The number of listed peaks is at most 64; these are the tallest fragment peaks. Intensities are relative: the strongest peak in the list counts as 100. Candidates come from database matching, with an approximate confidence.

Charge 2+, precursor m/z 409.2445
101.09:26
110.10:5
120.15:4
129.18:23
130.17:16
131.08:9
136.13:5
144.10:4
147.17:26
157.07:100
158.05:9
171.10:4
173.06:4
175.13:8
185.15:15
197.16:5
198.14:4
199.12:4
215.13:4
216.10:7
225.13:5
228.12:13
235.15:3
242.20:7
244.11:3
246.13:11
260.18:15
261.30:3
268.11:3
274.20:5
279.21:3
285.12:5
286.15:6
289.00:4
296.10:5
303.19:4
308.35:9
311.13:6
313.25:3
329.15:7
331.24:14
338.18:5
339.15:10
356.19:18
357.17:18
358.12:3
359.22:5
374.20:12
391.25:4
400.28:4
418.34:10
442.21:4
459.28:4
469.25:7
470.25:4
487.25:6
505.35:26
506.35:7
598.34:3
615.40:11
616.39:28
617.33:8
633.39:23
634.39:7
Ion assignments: {"147.17": "y1", "260.18": "y2", "331.24": "y3", "418.34": "y4", "505.35": "y5", "633.39": "y6", "185.15": "b2", "487.25": "b5", "129.18": "y1-H2O", "242.20": "y2-H2O", "615.40": "y6-H2O", "616.39": "y6-NH3", "296.10": "b3-NH3", "469.25": "b5-H2O", "157.07": "a2", "506.35": "y5 13C", "617.33": "y6-NH3 13C", "634.39": "y6 13C"}
Top hit: ALQSSAIK
Assignment confidence: high, 99%
Molecular formula: C35H64N10O12
Precursor error: +4.8 ppm
Bonds covered: 6 of 7
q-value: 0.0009
Neutral mass: 816.474 Da

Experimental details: Sample species: Trypanosoma brucei. Conditions of this sample: strain: procyclic form 29-13; material: mitochondrial extract; extract: streptavidin pulldown of biotinylated proteins; genotype: RESC8-TurboID, RESC14 RNAi. The proteins were cleaved with trypsin. Mass spectrometer Orbitrap Fusion Lumos, fragmentation HCD. Fragment masses are of low resolution, good to about 0.5 m/z.